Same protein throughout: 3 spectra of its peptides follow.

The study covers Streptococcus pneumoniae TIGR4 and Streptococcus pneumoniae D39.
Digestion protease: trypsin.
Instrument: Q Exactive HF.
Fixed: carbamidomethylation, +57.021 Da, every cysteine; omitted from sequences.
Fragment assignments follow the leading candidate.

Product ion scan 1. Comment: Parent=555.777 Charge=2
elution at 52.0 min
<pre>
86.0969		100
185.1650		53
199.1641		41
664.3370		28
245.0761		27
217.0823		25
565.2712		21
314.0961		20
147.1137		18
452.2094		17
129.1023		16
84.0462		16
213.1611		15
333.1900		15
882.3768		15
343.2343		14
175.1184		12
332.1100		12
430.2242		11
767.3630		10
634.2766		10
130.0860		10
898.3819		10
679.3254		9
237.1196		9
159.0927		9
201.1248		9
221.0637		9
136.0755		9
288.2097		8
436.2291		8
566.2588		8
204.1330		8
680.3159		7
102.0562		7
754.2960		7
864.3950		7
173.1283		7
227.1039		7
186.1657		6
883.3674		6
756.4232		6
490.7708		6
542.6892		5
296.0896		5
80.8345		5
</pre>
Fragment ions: 86.10 [Imm-L/I]; 129.10 [y1-H2O+]; 130.09 [y1-NH3+]; 136.08 [Imm-Y]; 147.11 [y1+]; 159.09 [Imm-W]; 185.17 [a2+]; 213.16 [b2+]; 333.19 [y2+]; 634.28 [y5+]; 898.38 [y7+]
Interpretation: LVTYGDEWK
Est. probability: 98%

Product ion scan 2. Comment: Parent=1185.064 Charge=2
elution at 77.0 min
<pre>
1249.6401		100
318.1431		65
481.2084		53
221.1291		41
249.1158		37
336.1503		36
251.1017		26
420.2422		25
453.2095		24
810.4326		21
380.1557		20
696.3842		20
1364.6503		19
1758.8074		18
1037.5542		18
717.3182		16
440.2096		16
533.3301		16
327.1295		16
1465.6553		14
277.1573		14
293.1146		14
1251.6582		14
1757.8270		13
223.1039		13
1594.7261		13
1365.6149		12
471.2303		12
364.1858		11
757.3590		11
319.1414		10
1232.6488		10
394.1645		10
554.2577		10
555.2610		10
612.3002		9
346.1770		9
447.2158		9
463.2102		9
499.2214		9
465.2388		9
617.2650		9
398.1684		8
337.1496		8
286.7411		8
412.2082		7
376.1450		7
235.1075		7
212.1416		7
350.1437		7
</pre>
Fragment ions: 221.13 [a2+]; 235.11 [int FS]; 251.10 [int SY]; 293.11 [int YE]; 318.14 [b3-H2O+]; 327.13 [int PDN]; 336.15 [b3+]; 346.18 [int SYI-H2O]; 364.19 [int SYI]; 380.16 [int FSY-H2O]; 398.17 [int FSY]; 420.24 [y4+]; 440.21 [int PDNL]; 481.21 [b4-H2O+]; 499.22 [b4+]; 533.33 [y5+]; 554.26 [int PDNLN]; 612.30 [b5+]; 696.38 [y6+]; 717.32 [int PDNLNY]; 757.36 [b6-H2O+]; 810.43 [y7+]; 1037.55 [y9+]; 1249.64 [y11+]; 1364.65 [y12+]; 1757.83 [y15+]
Interpretation: TFSYIYETDPDNLNYLTTAK
Est. probability: 99%

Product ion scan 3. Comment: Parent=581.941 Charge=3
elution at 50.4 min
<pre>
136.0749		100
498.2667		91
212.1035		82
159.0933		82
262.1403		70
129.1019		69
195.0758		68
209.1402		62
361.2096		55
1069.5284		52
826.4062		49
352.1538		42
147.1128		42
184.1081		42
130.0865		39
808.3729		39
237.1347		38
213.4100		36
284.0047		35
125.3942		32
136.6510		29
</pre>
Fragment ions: 129.10 [y1-H2O+]; 130.09 [y1-NH3+]; 136.07 [Imm-Y]; 147.11 [y1+]; 159.09 [Imm-W]; 184.11 [a2+]; 195.08 [b2-NH3+]; 209.14 [int VH-CO]; 212.10 [b2+]; 237.13 [int VH]; 262.14 [y2+]; 361.21 [y3+]; 498.27 [y4+]; 826.41 [y7+]; 1069.53 [y9+]
Interpretation: NPNYWDKDNVHVDK
Est. probability: 99%

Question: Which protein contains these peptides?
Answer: Oligopeptide-binding protein AliA (aliA, P35592, Streptococcus pneumoniae).

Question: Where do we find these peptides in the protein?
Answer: TFSYIYETDPDNLNYLTTAK (35-54), NPNYWDKDNVHVDK (235-248), LVTYGDEWK (390-398).

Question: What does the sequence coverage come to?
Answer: covered=43; length=660 residues; coverage=7%